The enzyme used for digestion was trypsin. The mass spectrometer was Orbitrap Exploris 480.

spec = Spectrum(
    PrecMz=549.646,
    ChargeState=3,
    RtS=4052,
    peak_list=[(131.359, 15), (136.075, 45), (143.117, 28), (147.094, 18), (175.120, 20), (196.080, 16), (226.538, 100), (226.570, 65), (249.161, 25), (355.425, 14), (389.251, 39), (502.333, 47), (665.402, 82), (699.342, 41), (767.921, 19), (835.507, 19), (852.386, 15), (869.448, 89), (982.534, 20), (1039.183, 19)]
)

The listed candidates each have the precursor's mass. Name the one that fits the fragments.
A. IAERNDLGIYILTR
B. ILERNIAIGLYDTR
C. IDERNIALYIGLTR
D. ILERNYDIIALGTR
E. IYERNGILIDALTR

(A)

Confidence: very strong, 99%
Fragment matches:
136.08: immonium Y
175.12: y1
389.25: y3
502.33: y4
665.40: y5
699.34: b6
835.51: y7
869.45: b8
982.53: b9